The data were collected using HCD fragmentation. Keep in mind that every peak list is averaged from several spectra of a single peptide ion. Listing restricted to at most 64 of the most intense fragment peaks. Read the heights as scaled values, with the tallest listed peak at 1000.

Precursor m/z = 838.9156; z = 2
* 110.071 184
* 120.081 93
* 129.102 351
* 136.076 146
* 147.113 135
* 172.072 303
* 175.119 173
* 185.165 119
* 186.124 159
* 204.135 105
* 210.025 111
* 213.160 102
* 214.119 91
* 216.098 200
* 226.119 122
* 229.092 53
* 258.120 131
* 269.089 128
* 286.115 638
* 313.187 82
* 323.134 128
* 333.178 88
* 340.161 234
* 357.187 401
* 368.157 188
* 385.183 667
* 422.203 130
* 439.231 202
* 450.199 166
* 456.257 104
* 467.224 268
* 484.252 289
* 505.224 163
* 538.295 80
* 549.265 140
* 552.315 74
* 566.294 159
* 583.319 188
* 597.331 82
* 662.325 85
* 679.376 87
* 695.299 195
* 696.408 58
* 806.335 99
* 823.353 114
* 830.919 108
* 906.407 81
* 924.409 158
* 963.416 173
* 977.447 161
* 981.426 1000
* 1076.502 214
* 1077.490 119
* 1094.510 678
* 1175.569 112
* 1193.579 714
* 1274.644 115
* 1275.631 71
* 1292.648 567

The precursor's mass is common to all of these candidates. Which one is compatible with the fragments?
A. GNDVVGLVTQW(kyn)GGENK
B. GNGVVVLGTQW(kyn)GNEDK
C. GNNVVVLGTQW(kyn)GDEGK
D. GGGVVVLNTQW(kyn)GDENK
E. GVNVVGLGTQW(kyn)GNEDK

Candidate C. Tally of matched b and y ions: 2 for A, 6 for B, 17 for C, 5 for D and 4 for E.

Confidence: very strong, 99%
Assignments: y1 at 147.113, y2 at 204.135, y3 at 333.178, y5 at 505.224, y6 at 695.299, y7 at 823.353, y8 at 924.409, y9 at 981.426, y10 at 1094.510, y11 at 1193.579, y12 at 1292.648, b2 at 172.072, b3 at 286.115, b4 at 385.183, b5 at 484.252, b6 at 583.319, b7 at 696.408, y1-H2O at 129.102, y2-H2O at 186.124, y7-NH3 at 806.335, y9-H2O at 963.416, y10-H2O at 1076.502, y10-NH3 at 1077.490, y11-H2O at 1175.569, y12-H2O at 1274.644, y12-NH3 at 1275.631, b3-NH3 at 269.089, b4-NH3 at 368.157, b5-NH3 at 467.224, b6-NH3 at 566.294, b7-NH3 at 679.376, a3 at 258.120, a4 at 357.187, a5 at 456.257, int VL-CO at 185.165, int VL at 213.160, int NV at 214.119, int NN at 229.092, int NVV at 313.187